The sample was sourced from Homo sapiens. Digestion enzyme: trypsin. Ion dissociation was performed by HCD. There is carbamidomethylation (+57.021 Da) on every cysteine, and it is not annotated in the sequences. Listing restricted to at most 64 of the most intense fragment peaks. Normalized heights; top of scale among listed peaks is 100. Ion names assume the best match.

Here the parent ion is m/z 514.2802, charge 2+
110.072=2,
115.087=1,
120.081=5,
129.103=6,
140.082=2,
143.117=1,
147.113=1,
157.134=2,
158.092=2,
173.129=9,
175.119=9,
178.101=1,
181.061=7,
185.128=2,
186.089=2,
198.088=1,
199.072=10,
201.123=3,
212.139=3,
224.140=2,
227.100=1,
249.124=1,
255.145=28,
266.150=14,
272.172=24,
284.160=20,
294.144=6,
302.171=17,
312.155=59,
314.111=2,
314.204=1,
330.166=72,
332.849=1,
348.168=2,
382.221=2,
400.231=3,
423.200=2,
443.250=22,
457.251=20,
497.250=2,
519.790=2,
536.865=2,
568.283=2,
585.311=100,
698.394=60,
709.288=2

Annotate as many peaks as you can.
175.119 y1 +R | 272.172 y2 +P | 400.231 y3 +Q | 457.251 y4 +G | 585.311 y6 +AG | 698.394 y7 +L | 330.166 b3 +[Acetyl]-SSI | 443.250 b4 +L | 158.092 y1-NH3 | 255.145 y2-NH3 | 382.221 y3-H2O | 497.250 y5-NH3 | 249.124 y5-NH3(2+) | 568.283 y6-NH3 | 199.072 b2-H2O | 312.155 b3-H2O | 302.171 a3 | 157.134 int. LA-CO | 173.129 int. SI-CO | 185.128 int. LA | 186.089 int. GQ | 201.123 int. SI

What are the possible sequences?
{"[Acetyl]-SSILAGGQPR": "99%"}

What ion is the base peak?
m/z 585.311 is identified as y6, representing the last 6 residues (AGGQPR), charge 1+.

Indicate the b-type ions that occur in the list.
b3 and b4.

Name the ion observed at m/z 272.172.
m/z 272.172 is identified as y2, representing the last 2 residues (PR), charge 1+.